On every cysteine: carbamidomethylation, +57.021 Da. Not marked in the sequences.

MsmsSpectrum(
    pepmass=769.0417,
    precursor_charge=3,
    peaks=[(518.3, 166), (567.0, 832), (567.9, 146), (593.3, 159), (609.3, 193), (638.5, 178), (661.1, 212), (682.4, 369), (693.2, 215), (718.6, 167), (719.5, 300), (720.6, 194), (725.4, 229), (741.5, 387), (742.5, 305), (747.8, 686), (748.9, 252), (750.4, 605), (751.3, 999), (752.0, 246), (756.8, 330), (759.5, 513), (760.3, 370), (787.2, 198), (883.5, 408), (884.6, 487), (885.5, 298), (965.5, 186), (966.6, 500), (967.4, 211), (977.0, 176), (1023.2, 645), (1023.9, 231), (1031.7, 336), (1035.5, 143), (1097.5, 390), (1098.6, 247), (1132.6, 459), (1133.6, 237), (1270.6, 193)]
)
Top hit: FLLNMQHSEGIYM(ox)SVTGHPK
Posterior probability: 90%
Mods: oxidation on M13; Bond coverage: 7 of 19; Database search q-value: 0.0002; From protein: Uncharacterized protein (CHLRE_07g321400v5, A0A2K3DJ22); Location: 1299-1318; Precursor neutral mass: 2304.103 Da
Interpreted peaks: y6 638.5, y7 725.4, y9 1035.5, y9(2+) 518.3, y17(2+) 966.6, y18(2+) 1023.2, b7 884.6, b11 1270.6, b18(2+) 1031.7, b7+i 885.5

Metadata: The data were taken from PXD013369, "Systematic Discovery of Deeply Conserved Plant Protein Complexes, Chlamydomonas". The sample was prepared from Chlamydomonas reinhardtii. Recorded for this sample: run type: fraction series; strain: UTEX 2337 (cell wall-less); material: whole cells; extract: nuclear extract (CelLytic PN kit); method: size exclusion fractionation (BioSep-SEC-s4000), Orbitrap Fusion; fraction: 14. The protease here was trypsin. Fragment masses are of low resolution, good to about 0.5 m/z.